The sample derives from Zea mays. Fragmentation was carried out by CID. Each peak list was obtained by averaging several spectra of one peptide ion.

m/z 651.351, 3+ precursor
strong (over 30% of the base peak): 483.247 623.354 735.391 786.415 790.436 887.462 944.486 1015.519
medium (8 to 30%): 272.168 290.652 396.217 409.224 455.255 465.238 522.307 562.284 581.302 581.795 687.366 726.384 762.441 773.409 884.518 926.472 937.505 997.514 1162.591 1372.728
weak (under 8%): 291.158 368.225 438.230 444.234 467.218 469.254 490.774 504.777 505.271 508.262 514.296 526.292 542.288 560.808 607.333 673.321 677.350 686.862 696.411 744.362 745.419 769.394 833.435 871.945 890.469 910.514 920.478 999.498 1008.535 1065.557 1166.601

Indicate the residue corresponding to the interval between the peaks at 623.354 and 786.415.
Between the peaks lies a gap of 163.061, matching tyrosine (Y), for which the residue mass is 163.063.

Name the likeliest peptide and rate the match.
{"PLANSPPLFAGTYTLHPR": 0.99}

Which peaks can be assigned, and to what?
272.17 -> y_2+; 409.22 -> y_3+; 522.31 -> y_4+; 623.35 -> y_5+; 786.42 -> y_6+; 887.46 -> y_7+; 444.23 -> y_7++; 944.49 -> y_8+; 1015.52 -> y_9+; 508.26 -> y_9++; 1162.59 -> y_10+; 581.80 -> y_10++; 1372.73 -> y_12+; 686.86 -> y_12++; 735.39 -> y_13++; 581.30 -> y_16+++; 396.22 -> b_4+; 483.25 -> b_5+; 677.35 -> b_7+; 790.44 -> b_8+; 937.51 -> b_9+; 1008.54 -> b_10+; 1065.56 -> b_11+; 1166.60 -> b_12+; 769.39 -> y_6-NH3+; 926.47 -> y_8-H2O+; 997.51 -> y_9-H2O+; 726.38 -> y_13-H2O++; 465.24 -> b_5-H2O+; 562.28 -> b_6-H2O+; 773.41 -> b_8-NH3+; 920.48 -> b_9-NH3+; 368.23 -> a_4+; 455.26 -> a_5+; 762.44 -> a_8+; 526.29 -> int(PPLFA)